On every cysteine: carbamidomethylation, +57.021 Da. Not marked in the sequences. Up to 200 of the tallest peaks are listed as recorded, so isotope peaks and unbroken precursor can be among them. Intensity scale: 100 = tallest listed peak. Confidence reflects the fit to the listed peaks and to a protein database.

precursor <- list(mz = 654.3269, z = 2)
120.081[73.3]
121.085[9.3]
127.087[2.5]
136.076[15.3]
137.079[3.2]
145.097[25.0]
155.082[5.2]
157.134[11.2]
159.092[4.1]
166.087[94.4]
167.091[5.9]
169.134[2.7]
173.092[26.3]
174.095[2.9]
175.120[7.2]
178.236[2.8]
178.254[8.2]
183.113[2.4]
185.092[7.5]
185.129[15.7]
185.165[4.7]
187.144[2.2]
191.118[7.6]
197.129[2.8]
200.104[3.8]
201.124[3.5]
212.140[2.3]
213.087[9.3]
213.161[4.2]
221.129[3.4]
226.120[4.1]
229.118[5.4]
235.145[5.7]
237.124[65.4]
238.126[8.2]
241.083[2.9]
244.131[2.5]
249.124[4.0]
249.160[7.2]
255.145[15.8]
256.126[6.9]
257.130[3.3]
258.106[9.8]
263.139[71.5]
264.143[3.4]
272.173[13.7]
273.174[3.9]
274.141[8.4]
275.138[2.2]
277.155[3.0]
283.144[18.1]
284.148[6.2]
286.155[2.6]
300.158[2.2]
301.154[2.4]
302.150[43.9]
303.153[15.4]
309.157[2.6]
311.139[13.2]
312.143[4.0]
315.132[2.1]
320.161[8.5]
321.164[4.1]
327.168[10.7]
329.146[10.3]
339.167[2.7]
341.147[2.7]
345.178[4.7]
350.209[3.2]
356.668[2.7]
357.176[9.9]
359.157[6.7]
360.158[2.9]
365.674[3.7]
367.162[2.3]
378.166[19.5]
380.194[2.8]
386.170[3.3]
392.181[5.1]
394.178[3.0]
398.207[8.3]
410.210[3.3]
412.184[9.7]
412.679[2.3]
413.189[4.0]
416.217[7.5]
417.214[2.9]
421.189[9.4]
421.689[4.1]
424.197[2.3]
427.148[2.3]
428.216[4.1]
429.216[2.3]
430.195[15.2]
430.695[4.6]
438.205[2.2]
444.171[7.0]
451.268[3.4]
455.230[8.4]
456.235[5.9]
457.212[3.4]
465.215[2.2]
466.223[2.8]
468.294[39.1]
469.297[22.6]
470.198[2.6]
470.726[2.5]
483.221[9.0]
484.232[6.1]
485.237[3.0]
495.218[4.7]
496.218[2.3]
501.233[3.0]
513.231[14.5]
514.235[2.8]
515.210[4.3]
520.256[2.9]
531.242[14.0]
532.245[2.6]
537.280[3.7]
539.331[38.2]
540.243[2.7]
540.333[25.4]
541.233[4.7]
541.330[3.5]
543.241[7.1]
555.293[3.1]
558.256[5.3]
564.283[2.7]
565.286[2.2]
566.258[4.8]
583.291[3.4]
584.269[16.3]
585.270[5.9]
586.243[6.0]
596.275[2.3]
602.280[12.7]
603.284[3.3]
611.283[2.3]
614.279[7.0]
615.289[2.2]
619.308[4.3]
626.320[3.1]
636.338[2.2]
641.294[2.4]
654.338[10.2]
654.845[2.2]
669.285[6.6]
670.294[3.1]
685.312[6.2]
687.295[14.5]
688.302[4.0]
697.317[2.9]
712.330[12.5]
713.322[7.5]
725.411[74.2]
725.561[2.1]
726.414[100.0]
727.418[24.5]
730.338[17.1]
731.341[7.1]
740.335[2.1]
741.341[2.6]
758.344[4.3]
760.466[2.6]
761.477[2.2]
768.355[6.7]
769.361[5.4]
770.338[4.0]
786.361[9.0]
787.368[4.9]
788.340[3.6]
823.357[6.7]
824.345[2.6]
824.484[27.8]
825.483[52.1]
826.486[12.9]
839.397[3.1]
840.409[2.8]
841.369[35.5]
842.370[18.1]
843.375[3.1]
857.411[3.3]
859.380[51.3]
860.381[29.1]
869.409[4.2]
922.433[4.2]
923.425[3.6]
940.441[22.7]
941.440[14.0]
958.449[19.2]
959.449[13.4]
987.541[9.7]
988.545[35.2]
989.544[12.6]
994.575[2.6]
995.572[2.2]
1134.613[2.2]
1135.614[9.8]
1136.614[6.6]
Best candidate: TATAADAQEVIAF (0.99)
Formula: C57H90N14O21 | Precursor error: -1.0 ppm | Explained intensity: 36% | Bond coverage: 11 of 12 | Peptide ends: one end was not made by the enzyme | Order not fixed by the main ion series: T1-A2
Annotated peaks: imm(F) 120.081 | imm(F) M+1 121.085 | a2+ 145.097 | b2-H2O+ 155.082 | y1+ 166.087 | y1+ M+1 167.091 | b2+ 173.092 | b2+ M+1 174.095 | ATA-H2O internal 226.120 | y2+ 237.124 | y2+ M+1 238.126 | ATA internal 244.131 | b3+ 274.141 | DAQ internal 315.132 | b4-H2O+ 327.168 | AQE internal 329.146 | QEV-H2O internal 339.167 | b4+ 345.178 | y3+ 350.209 | QEV internal 357.176 | TAAD internal 359.157 | TAAD internal M+1 360.158 | ADAQ internal 386.170 | b5-H2O+ 398.207 | b5+ 416.217 | AQEV internal 428.216 | AQEV internal M+1 429.216 | DAQE internal 444.171 | b6-H2O+ 513.231 | b6-H2O+ M+1 514.235 | b6+ 531.242 | b6+ M+1 532.245 | b7-H2O+ 584.269 | b7-H2O+ M+1 585.270 | b7+ 602.280 | b7+ M+1 603.284 | b8-H2O+ 712.330 | b8+ 730.338 | b8+ M+1 731.341 | b9-H2O+ 841.369 | b9-H2O+ M+1 842.370 | b9-H2O+ M+2 843.375 | b9+ 859.380 | b9+ M+1 860.381 | b10-H2O+ 940.441 | b10-H2O+ M+1 941.440 | b10+ 958.449 | b10+ M+1 959.449

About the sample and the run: The sample originates from Moorella thermoacetica ATCC 39073. Recorded for this sample: strain: ATCC 39073. Protease: trypsin. Note that the data were acquired on Orbitrap Fusion Lumos with HCD fragmentation.